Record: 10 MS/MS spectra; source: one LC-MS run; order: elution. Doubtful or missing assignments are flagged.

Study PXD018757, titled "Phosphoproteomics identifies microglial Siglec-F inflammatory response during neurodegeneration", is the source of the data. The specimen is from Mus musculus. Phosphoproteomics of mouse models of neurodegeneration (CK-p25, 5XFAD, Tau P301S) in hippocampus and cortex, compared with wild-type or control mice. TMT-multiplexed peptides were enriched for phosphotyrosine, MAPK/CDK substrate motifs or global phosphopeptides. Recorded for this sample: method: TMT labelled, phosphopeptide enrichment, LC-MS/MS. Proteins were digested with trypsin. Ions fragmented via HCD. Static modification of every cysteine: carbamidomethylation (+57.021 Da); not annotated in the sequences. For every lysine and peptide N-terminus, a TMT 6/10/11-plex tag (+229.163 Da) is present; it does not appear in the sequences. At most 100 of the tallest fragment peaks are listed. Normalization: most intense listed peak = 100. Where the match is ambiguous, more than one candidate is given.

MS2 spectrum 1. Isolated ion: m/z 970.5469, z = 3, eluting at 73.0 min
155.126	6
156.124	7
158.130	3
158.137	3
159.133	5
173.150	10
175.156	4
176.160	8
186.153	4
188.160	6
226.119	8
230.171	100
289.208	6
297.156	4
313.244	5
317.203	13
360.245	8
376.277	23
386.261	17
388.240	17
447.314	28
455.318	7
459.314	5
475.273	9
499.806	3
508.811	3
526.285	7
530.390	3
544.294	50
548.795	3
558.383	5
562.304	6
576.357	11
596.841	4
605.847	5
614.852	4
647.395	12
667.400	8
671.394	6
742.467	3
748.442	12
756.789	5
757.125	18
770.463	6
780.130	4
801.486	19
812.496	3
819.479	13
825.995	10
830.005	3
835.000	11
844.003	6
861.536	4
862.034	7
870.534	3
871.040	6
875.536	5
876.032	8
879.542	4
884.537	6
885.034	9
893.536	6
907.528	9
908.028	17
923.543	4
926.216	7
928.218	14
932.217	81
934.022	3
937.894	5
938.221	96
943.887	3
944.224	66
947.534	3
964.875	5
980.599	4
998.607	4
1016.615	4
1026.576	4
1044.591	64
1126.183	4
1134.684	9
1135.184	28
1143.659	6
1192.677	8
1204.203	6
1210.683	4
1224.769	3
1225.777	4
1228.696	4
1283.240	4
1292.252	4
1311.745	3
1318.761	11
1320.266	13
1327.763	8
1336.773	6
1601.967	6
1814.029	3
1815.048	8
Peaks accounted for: [(376.28, "y(1) +K"), (447.31, "y(2) +A"), (576.36, "y(3) +E"), (647.40, "y(4) +A"), (748.44, "y(5) +T"), (819.48, "y(6) +A"), (947.53, "y(7) +Q"), (1044.59, "y(8) +P"), (1143.66, "y(9) +V"), (1601.97, "y(11) +TK"), (801.49, "y(11)^2"), (907.53, "y(13)^2 +PD"), (1134.68, "y(15)^2 +PK"), (317.20, "b(1) +S"), (388.24, "b(2) +A"), (475.27, "b(3) +S"), (548.80, "b(6)^2 +S(ph)PK"), (1026.58, "y(8)-18"), (544.29, "b(4)-98"), (998.61, "b(6)-98"), (499.81, "b(6)-98^2"), (1210.68, "b(8)-98"), (605.85, "b(8)-98^2"), (1311.75, "b(9)-98"), (835.00, "b(10)-98^2"), (884.54, "b(11)-98^2"), (289.21, "a(1)"), (360.25, "a(2)"), (937.89, "precursor-98^3"), (964.88, "precursor-17^3"), (297.16, "int(PQA)"), (558.38, "int(TKV)"), (667.40, "int(PKPD)"), (671.39, "int(KPDT)"), (770.46, "int(PDTKV)"), (230.17, "whole tag"), (885.03, "b(11)-98^2 iso1"), (908.03, "y(13)^2 iso1")]
Possible peptides:
  SASS(ph)PKPDTKVPQATAEAK	very high
Precursor error: +3.7 ppm
Backbone bonds with an ion: 15 of 18
From protein: Cell cycle exit and neuronal differentiation protein 1 (Cend1, Q9JKC6)
Stretches of unproven order: P5-K6, P7-D8, T9-K10

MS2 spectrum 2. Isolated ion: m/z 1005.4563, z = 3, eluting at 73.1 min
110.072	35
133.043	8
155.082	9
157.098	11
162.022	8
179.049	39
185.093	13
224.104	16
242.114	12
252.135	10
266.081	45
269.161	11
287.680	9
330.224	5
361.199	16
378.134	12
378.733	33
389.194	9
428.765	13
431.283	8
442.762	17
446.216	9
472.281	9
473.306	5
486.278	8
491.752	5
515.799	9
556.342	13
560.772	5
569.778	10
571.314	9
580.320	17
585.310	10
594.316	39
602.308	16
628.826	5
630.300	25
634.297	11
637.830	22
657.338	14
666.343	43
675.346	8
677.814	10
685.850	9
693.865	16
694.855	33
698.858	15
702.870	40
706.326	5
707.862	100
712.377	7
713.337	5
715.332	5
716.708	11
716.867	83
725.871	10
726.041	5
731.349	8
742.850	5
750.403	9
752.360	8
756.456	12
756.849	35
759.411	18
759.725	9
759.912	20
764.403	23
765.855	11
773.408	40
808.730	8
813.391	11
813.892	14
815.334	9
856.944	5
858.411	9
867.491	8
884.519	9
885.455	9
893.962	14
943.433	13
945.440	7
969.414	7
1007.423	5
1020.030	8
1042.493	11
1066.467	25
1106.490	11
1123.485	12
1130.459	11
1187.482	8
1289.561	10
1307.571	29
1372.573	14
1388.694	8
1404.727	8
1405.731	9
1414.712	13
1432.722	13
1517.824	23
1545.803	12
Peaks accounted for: [(179.05, "y(1) +C"), (266.08, "y(2) +S"), (1130.46, "y(10)"), (1187.48, "y(11) +G"), (473.31, "b(2) +SR"), (287.68, "b(3)^2 +T"), (491.75, "b(6)^2 +LS(ph)Q"), (715.33, "b(11)^2"), (765.86, "b(12)^2 +T"), (815.33, "y(7)-64"), (969.41, "y(9)-64"), (1066.47, "y(10)-64"), (1123.49, "y(11)-64"), (1307.57, "y(13)-64"), (556.34, "b(3)-18"), (756.46, "b(5)-98"), (378.73, "b(5)-98^2"), (884.52, "b(6)-98"), (442.76, "b(6)-98^2"), (486.28, "b(7)-98^2"), (569.78, "b(8)-18^2"), (594.32, "b(9)-98^2"), (634.30, "b(9)-18^2"), (637.83, "b(10)-98^2"), (677.81, "b(10)-18^2"), (666.34, "b(11)-98^2"), (706.33, "b(11)-18^2"), (1432.72, "b(12)-98"), (716.87, "b(12)-98^2"), (756.85, "b(12)-18^2"), (1545.80, "b(13)-98"), (773.41, "b(13)-98^2"), (813.39, "b(13)-18^2"), (813.89, "b(13)-17^2"), (893.96, "b(16)-98^2"), (155.08, "int(GP)"), (157.10, "int(PS-28)"), (185.09, "int(PS)"), (224.10, "int(PSG-18)"), (242.11, "int(PSG)"), (252.14, "int(GPP)"), (378.13, "int(TM(ox)E)"), (389.19, "int(PPGH)"), (110.07, "immonium H"), (133.04, "immonium C(cam)")]
Possible peptides:
  SRTLS(ph)QSSESGTLPSGPPGHTM(ox)EVSC	moderate
  SRT(ph)LSQSSESGTLPSGPPGHTM(ox)EVSC	very low
  S(ph)RTLSQSSESGTLPSGPPGHTM(ox)EVSC	very low
From protein: Protein NDRG2 (Ndrg2, Q9QYG0)

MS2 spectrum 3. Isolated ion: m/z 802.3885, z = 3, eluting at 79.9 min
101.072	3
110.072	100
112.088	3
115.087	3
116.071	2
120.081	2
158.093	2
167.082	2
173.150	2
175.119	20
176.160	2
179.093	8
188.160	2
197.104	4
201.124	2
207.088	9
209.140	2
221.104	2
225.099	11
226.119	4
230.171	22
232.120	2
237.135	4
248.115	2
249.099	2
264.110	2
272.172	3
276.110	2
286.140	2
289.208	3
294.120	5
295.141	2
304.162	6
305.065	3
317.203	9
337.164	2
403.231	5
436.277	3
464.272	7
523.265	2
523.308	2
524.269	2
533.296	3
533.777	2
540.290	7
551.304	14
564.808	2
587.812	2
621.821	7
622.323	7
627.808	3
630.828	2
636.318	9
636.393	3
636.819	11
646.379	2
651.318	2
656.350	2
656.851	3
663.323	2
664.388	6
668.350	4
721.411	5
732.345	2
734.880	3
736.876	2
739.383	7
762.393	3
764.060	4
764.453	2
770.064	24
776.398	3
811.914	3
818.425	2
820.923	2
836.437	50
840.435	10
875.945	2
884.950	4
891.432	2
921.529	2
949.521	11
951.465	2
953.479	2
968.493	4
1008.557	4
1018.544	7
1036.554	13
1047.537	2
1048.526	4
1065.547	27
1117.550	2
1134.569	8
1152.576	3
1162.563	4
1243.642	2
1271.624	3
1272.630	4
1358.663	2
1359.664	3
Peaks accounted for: [(175.12, "y(1) +R"), (304.16, "y(2) +E"), (403.23, "y(3) +V"), (540.29, "y(4) +H"), (668.35, "y(5) +Q"), (739.38, "y(6) +A"), (840.44, "y(7) +T"), (968.49, "y(8) +Q"), (1065.55, "y(9) +P"), (317.20, "b(1) +S"), (464.27, "b(2) +F"), (551.30, "b(3) +S"), (664.39, "b(4) +L"), (721.41, "b(5) +G"), (836.44, "b(6) +D"), (949.52, "b(7) +L"), (1036.55, "b(8) +S"), (158.09, "y(1)-17"), (523.27, "y(4)-17"), (651.32, "y(5)-17"), (951.47, "y(8)-17"), (1047.54, "y(9)-18"), (1048.53, "y(9)-17"), (524.27, "y(9)-18^2"), (1134.57, "y(10)-98"), (1271.62, "y(11)-98"), (636.32, "y(11)-98^2"), (1358.66, "y(12)-98"), (533.30, "b(3)-18"), (646.38, "b(4)-18"), (818.43, "b(6)-18"), (1018.54, "b(8)-18"), (621.82, "b(10)-98^2"), (289.21, "a(1)"), (436.28, "a(2)"), (523.31, "a(3)"), (636.39, "a(4)"), (921.53, "a(7)"), (1008.56, "a(8)"), (197.10, "int(SH-28)"), (201.12, "int(SL)"), (207.09, "int(SH-18)"), (209.14, "int(HV-28)"), (225.10, "int(SH)"), (226.12, "int(PQ)"), (237.14, "int(HV)"), (286.14, "int(LGD)"), (305.07, "int(HS(ph))"), (337.16, "int(AQH)"), (663.32, "int(PQTAQH)"), (101.07, "immonium Q"), (110.07, "immonium H"), (112.09, "immonium R-17"), (120.08, "immonium F"), (230.17, "whole tag"), (622.32, "b(10)-98^2 iso1"), (636.82, "y(11)-98^2 iso1"), (1272.63, "y(11)-98 iso1"), (1359.66, "y(12)-98 iso1")]
Possible peptides:
  SFSLGDLSHS(ph)PQTAQHVER	very high
Precursor error: +2.5 ppm
Backbone bonds with an ion: 17 of 18
From protein: Coiled-coil domain-containing protein 177 (Ccdc177, Q3UHB8)
Stretches of unproven order: H9-S10

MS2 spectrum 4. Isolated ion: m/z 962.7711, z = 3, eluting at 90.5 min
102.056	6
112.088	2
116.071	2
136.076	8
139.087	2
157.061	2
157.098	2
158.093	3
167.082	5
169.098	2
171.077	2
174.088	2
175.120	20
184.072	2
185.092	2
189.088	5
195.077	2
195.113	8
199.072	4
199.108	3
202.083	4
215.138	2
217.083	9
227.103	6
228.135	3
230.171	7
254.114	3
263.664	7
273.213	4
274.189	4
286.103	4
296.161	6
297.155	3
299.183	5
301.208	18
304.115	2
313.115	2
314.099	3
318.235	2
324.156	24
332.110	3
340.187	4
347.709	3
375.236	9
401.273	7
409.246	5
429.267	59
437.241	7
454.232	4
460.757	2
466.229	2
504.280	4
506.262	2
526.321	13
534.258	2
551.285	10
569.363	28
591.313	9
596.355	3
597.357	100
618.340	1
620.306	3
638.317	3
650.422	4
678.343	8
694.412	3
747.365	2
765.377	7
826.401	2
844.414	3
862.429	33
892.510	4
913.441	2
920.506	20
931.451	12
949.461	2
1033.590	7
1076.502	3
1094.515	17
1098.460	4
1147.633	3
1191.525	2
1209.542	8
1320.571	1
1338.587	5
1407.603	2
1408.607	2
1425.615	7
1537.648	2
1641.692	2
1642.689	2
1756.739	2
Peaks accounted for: [(175.12, "y(1) +R"), (274.19, "y(2) +V"), (375.24, "y(3) +T"), (504.28, "y(4) +E"), (591.31, "y(5) +S"), (296.16, "y(5)^2"), (678.34, "y(6) +S"), (765.38, "y(7) +S"), (862.43, "y(8) +P"), (301.21, "b(1) +A"), (429.27, "b(2) +Q"), (526.32, "b(3) +P"), (597.36, "b(4) +A"), (694.41, "b(5) +P"), (920.51, "b(7) +PE"), (1033.59, "b(8) +L"), (1147.63, "b(9) +N"), (158.09, "y(1)-17"), (747.37, "y(7)-18"), (844.41, "y(8)-18"), (931.45, "y(9)-98"), (466.23, "y(9)-98^2"), (1094.52, "y(10)-98"), (1209.54, "y(11)-98"), (1338.59, "y(12)-98"), (1425.62, "y(13)-98"), (1641.69, "y(15)-98"), (273.21, "a(1)"), (401.27, "a(2)"), (569.36, "a(4)"), (892.51, "a(7)"), (157.10, "int(PS-28)"), (167.08, "int(PS-18)"), (169.10, "int(PA)"), (174.09, "int(NS-28)"), (184.07, "int(NS-18)"), (185.09, "int(PS)"), (189.09, "int(SE-28)"), (195.11, "int(PP)"), (199.07, "int(SE-18)"), (199.11, "int(PE-28)"), (202.08, "int(NS)"), (217.08, "int(SE)"), (227.10, "int(PE)"), (228.14, "int(LN)"), (286.10, "int(SES-18)"), (297.16, "int(QPA)"), (304.12, "int(SES)"), (314.10, "int(SED-18)"), (324.16, "int(PPE)"), (332.11, "int(SED)"), (340.19, "int(PEL)"), (437.24, "int(PPEL)"), (454.23, "int(PELN)"), (551.29, "int(PPELN)"), (638.32, "int(PPELNS)"), (102.06, "immonium E"), (112.09, "immonium R-17"), (136.08, "immonium Y"), (230.17, "whole tag"), (1642.69, "y(15)-98 iso1")]
Possible peptides:
  AQPAPPELNSESEDYS(ph)PSSSETVR	very high
Precursor error: +3.7 ppm
Backbone bonds with an ion: 16 of 23
From protein: Serine/threonine-protein kinase DCLK1 (Dclk1, Q9JLM8)
Stretches of unproven order: P6-E7, S10-S16

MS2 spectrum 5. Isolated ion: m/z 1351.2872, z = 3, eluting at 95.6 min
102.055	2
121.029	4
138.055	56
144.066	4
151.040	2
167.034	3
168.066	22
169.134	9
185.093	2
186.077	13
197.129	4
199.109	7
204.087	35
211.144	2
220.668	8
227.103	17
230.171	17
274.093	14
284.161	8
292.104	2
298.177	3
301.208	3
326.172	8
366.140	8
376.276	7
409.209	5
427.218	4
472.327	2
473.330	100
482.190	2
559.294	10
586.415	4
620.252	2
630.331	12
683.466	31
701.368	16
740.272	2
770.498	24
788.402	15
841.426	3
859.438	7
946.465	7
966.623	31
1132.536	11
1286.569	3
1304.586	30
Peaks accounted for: [(376.28, "y(1) +K"), (473.33, "y(2) +P"), (586.42, "y(3) +L"), (683.47, "y(4) +P"), (770.50, "y(5) +S"), (966.62, "y(7) +PV"), (301.21, "b(1) +A"), (559.29, "b(3) +EE"), (630.33, "b(4) +A"), (701.37, "b(5) +A"), (788.40, "b(6) +S"), (859.44, "b(7) +A"), (946.47, "b(8) +S"), (1132.54, "b(10) +AD"), (1304.59, "b(12) +GD"), (841.43, "b(7)-18"), (1286.57, "b(12)-18"), (169.13, "int(PV-28)"), (185.09, "int(PS)"), (197.13, "int(PV)"), (199.11, "int(EP-28)"), (211.14, "int(PL)"), (227.10, "int(EP)"), (284.16, "int(PVS)"), (298.18, "int(SPL)"), (326.17, "int(PEV)"), (427.22, "int(PEVT)"), (102.06, "immonium E"), (230.17, "whole tag")]
Possible peptides:
  AEEAASASADGDPSGEEEEPEVTSSDT(ph)GAPVSPLPK	very low
  AEEAASASADGDPSGEEEEPEVTSS(ph)DTGAPVSPLPK	very low
  AEEAASASADGDPSGEEEEPEVTS(ph)SDTGAPVSPLPK	very low
  AEEAASASADGDPS(ph)GEEEEPEVTSSDTGAPVSPLPK	very low

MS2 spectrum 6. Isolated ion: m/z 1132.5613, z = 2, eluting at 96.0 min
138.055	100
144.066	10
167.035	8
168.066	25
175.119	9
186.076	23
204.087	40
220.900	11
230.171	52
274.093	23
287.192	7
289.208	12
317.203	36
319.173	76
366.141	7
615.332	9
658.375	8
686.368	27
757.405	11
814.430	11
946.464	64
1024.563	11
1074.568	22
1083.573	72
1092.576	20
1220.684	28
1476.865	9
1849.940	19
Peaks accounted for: [(175.12, "y(1) +R"), (319.17, "y(3) +GS"), (946.46, "y(9)"), (317.20, "b(1) +S"), (615.33, "b(5)"), (686.37, "b(6) +A"), (757.41, "b(7) +A"), (814.43, "b(8) +G"), (1024.56, "b(10) +PL"), (1849.94, "y(20)-98"), (1220.68, "b(12)-98"), (289.21, "a(1)"), (658.38, "a(6)"), (1083.57, "precursor-98^2"), (230.17, "whole tag")]
Possible peptides:
  SPSGGAAGPLLT(ph)PSQSLDGSR	high
Precursor error: +1.4 ppm
Backbone bonds with an ion: 9 of 20
From protein: BTB/POZ domain-containing protein KCTD12 (Kctd12, Q6WVG3)
Stretches of unproven order: P2-G5, P9-L10, L11-T12, P13-D18, G19-S20

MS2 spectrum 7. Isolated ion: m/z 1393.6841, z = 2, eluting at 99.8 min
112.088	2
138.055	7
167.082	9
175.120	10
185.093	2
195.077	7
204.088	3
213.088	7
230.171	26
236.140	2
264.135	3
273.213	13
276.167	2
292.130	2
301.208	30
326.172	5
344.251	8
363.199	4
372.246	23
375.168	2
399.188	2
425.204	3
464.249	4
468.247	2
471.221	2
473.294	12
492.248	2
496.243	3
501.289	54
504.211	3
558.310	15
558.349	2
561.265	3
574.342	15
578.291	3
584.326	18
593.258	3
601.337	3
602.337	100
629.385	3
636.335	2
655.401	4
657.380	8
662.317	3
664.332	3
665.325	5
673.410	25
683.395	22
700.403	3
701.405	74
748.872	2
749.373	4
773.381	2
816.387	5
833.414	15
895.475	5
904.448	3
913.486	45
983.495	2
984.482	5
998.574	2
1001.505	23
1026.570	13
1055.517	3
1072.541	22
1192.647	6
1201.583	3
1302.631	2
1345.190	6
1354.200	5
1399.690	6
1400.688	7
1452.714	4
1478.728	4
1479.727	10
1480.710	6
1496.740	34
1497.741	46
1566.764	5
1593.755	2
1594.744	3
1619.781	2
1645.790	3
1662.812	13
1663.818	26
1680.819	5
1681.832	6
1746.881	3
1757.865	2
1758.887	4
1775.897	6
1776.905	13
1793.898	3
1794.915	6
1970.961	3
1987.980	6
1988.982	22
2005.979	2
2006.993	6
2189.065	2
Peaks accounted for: [(175.12, "y(1) +R"), (276.17, "y(2) +T"), (363.20, "y(3) +S"), (464.25, "y(4) +T"), (578.29, "y(5) +N"), (665.33, "y(6) +S"), (833.41, "y(8) +PA"), (904.45, "y(9) +A"), (1001.51, "y(10) +P"), (1072.54, "y(11) +A"), (1201.58, "y(12) +E"), (1302.63, "y(13) +T"), (1399.69, "y(14) +P"), (1496.74, "y(15) +P"), (748.87, "y(15)^2"), (301.21, "b(1) +A"), (372.25, "b(2) +A"), (501.29, "b(3) +E"), (602.34, "b(4) +T"), (701.41, "b(5) +V"), (913.49, "b(7) +PD"), (1026.57, "b(8) +L"), (561.27, "y(5)-17"), (816.39, "y(8)-17"), (983.50, "y(10)-18"), (984.48, "y(10)-17"), (1055.52, "y(11)-17"), (1478.73, "y(15)-18"), (1662.81, "y(17)-98"), (1775.90, "y(18)-98"), (1987.98, "y(20)-98"), (584.33, "b(4)-18"), (683.40, "b(5)-18"), (895.48, "b(7)-18"), (1192.65, "b(10)-98"), (273.21, "a(1)"), (344.25, "a(2)"), (473.29, "a(3)"), (574.34, "a(4)"), (673.41, "a(5)"), (998.57, "a(8)"), (185.09, "int(PD-28)"), (213.09, "int(PD)"), (326.17, "int(PDL)"), (399.19, "int(PTEA)"), (425.20, "int(PPTE)"), (471.22, "int(PASNT)"), (496.24, "int(PPTEA)"), (112.09, "immonium R-17"), (230.17, "whole tag"), (749.37, "y(15)^2 iso1"), (1400.69, "y(14) iso1"), (1497.74, "y(15) iso1"), (1663.82, "y(17)-98 iso1")]
Possible peptides:
  AAETVPDLPS(ph)PPTEAPAPASNTSTR	very high
Precursor error: +5.8 ppm
Backbone bonds with an ion: 21 of 24
From protein: TOM1-like protein 2 (Tom1l2, Q5SRX1)
Stretches of unproven order: P6-D7, P9-S10, P18-A19

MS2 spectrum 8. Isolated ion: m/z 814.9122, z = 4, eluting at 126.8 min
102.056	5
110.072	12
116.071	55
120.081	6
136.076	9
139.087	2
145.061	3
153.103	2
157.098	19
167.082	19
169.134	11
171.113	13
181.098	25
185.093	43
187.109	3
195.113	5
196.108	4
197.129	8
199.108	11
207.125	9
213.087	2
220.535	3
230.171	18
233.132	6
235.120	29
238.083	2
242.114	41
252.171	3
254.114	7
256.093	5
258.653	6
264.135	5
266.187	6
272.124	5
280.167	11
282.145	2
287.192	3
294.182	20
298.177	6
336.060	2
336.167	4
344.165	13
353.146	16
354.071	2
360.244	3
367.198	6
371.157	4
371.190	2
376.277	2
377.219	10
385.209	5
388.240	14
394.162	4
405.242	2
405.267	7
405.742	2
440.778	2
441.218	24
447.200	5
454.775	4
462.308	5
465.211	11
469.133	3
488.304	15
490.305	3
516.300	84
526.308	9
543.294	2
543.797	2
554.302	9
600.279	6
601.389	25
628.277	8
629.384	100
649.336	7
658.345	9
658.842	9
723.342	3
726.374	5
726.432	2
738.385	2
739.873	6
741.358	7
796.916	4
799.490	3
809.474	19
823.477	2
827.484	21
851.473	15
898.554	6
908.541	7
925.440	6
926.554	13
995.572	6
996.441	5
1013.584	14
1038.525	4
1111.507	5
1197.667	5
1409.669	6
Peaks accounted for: [(116.07, "y(1) +P"), (469.13, "y(4) +EGS(ph)"), (287.19, "b(1) +G"), (388.24, "b(2) +T"), (516.30, "b(3) +Q"), (629.38, "b(4) +L"), (726.43, "b(5) +P"), (827.48, "b(6) +T"), (926.55, "b(7) +V"), (1013.58, "b(8) +S"), (1197.67, "b(10) +PS"), (185.09, "y(2)-98"), (242.11, "y(3)-98"), (371.16, "y(4)-98"), (1111.51, "y(10)-98"), (809.47, "b(6)-18"), (908.54, "b(7)-18"), (995.57, "b(8)-18"), (360.24, "a(2)"), (488.30, "a(3)"), (601.39, "a(4)"), (799.49, "a(6)"), (898.55, "a(7)"), (169.13, "int(PV-28)"), (171.11, "int(PT-28)"), (181.10, "int(PT-18)"), (187.11, "int(VS)"), (195.11, "int(PP)"), (197.13, "int(PV)"), (199.11, "int(PT)"), (207.13, "int(PH-28)"), (235.12, "int(PH)"), (254.11, "int(SPS-18)"), (264.14, "int(PSP-18)"), (272.12, "int(SPS)"), (280.17, "int(PTV-18)"), (282.15, "int(PSP)"), (294.18, "int(PPV)"), (298.18, "int(PTV)"), (336.06, "int(EGS(ph)-18)"), (336.17, "int(PHT)"), (344.17, "int(PVM(ox))"), (354.07, "int(EGS(ph))"), (371.19, "int(VSPS)"), (385.21, "int(PTVS)"), (394.16, "int(TEY)"), (441.22, "int(PPVM(ox))"), (465.21, "int(PHTE)"), (554.30, "int(PPVM(ox)I)"), (628.28, "int(PHTEY)"), (741.36, "int(PHTEYI)"), (102.06, "immonium E"), (110.07, "immonium H"), (136.08, "immonium Y"), (230.17, "whole tag")]
Possible peptides:
  GTQLPTVSPSPPVM(ox)IPTVPHTEYIEGS(ph)P	high
Precursor error: +6.7 ppm
Backbone bonds with an ion: 11 of 27
From protein: Microtubule-associated protein 6 (Map6, Q7TSJ2)
Stretches of unproven order: P9-S10, P11-I24, E25-S27

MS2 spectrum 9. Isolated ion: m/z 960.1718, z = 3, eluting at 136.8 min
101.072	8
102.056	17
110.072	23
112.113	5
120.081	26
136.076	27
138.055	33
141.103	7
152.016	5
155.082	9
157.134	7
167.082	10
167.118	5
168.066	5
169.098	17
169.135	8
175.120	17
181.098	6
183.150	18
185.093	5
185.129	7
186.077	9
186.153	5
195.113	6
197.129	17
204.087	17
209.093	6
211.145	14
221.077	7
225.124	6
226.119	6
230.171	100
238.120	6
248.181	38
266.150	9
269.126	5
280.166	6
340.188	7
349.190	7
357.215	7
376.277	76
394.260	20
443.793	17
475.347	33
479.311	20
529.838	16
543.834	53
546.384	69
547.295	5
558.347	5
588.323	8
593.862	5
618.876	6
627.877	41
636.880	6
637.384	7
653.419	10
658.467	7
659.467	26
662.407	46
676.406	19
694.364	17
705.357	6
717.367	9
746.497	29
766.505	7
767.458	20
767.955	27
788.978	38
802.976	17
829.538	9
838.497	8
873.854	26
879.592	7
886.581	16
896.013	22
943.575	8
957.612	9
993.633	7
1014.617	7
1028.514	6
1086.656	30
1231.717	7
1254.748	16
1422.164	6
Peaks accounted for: [(376.28, "y(1) +K"), (475.35, "y(2) +V"), (546.38, "y(3) +A"), (659.47, "y(4) +I"), (746.50, "y(5) +S"), (658.47, "b(2) +AK"), (394.26, "b(3)^2 +E"), (886.58, "b(4) +V"), (443.79, "b(4)^2"), (957.61, "b(5) +A"), (479.31, "b(5)^2"), (1086.66, "b(6) +E"), (543.83, "b(6)^2"), (829.54, "y(6)-64"), (943.58, "y(7)-64"), (1014.62, "y(8)-64"), (1254.75, "b(8)-98"), (627.88, "b(8)-98^2"), (676.41, "b(9)-98^2"), (102.06, "immonium E"), (230.17, "whole tag")]
Possible peptides:
  AKEVAEVS(ph)PLS(ph)AANM(ox)SIAVK	very high
Precursor error: +0.1 ppm
Backbone bonds with an ion: 10 of 19
From protein: Voltage-dependent P/Q-type calcium channel subunit alpha-1A (Cacna1a, P97445)
Stretches of unproven order: A1-K2, V7-M15

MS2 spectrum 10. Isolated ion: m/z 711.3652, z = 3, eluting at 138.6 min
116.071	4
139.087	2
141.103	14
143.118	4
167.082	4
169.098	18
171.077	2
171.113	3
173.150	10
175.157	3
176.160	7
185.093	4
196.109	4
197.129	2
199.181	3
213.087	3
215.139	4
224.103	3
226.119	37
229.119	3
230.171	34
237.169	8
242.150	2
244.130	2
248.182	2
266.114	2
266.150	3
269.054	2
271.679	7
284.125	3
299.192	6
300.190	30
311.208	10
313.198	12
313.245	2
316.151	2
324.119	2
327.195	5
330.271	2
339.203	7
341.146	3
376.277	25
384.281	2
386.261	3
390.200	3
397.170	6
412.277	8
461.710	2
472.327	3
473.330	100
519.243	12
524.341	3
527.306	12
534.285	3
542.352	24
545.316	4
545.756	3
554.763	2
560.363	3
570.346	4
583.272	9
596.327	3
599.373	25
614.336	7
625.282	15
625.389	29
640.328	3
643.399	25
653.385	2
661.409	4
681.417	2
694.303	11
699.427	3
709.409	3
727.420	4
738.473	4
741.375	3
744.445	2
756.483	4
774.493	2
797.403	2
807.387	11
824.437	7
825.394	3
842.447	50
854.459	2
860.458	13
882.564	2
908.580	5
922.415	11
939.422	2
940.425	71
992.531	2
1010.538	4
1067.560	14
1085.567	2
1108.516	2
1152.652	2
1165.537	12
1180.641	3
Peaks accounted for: [(376.28, "y(1) +K"), (473.33, "y(2) +P"), (237.17, "y(2)^2"), (640.33, "y(3) +S(ph)"), (741.38, "y(4) +T"), (854.46, "y(5) +L"), (397.17, "b(1) +S(ph)"), (625.28, "b(3) +LD"), (825.39, "b(5) +SL"), (940.43, "b(6) +D"), (1108.52, "b(8) +PA"), (1165.54, "b(9) +G"), (542.35, "y(3)-98"), (271.68, "y(3)-98^2"), (643.40, "y(4)-98"), (756.48, "y(5)-98"), (412.28, "b(2)-98"), (527.31, "b(3)-98"), (614.34, "b(4)-98"), (694.30, "b(4)-18"), (727.42, "b(5)-98"), (807.39, "b(5)-18"), (842.45, "b(6)-98"), (922.42, "b(6)-18"), (1010.54, "b(8)-98"), (1067.56, "b(9)-98"), (1180.64, "b(10)-98"), (797.40, "a(5)"), (141.10, "int(PA-28)"), (143.12, "int(GL-28)"), (169.10, "int(PA)"), (171.11, "int(GL)"), (185.09, "int(DP-28)"), (197.13, "int(LT-18)"), (213.09, "int(DP)"), (215.14, "int(LT)"), (226.12, "int(PAG)"), (229.12, "int(LD)"), (242.15, "int(AGL)"), (269.05, "int(TS(ph))"), (284.13, "int(DPA)"), (316.15, "int(LDS)"), (339.20, "int(PAGL)"), (341.15, "int(DPAG)"), (230.17, "whole tag")]
Possible peptides:
  S(ph)LDSLDPAGLLTS(ph)PK	very high
Precursor error: +5.5 ppm
Backbone bonds with an ion: 11 of 14
From protein: Disks large-associated protein 1 (Dlgap1, Q9D415)
Stretches of unproven order: L2-D3, S4-L5, P7-A8